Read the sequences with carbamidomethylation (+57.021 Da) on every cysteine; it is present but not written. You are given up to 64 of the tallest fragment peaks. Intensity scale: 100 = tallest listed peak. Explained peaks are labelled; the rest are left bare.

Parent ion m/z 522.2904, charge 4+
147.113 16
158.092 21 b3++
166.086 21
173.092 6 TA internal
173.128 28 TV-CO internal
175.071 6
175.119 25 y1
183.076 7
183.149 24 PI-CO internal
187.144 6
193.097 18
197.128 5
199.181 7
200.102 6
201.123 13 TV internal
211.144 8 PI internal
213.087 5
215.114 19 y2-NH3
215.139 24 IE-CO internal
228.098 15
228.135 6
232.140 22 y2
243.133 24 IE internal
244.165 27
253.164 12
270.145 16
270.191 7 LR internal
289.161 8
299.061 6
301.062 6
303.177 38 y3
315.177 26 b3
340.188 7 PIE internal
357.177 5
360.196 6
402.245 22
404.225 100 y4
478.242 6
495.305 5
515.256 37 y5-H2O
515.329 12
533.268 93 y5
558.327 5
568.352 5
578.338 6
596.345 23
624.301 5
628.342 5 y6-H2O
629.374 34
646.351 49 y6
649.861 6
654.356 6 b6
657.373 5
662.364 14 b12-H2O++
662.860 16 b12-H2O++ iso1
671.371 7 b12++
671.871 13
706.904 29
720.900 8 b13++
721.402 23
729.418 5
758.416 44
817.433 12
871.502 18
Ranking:
- SARPIEGLRPYTVLETAGR (confidence 99%)
Formula: C91H152N28O28 | Calculated monoisotopic mass: 2085.1331 Da | Explained intensity: 56% | Bonds covered: 9 of 18 | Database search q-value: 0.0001 | Precursor neutral mass: 2085.132 Da | Residues the ladder does not order: S1-R3, P4-E6, G7-T12

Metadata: Experimental condition: organism: Helicobacter pylori. For digestion, trypsin was used.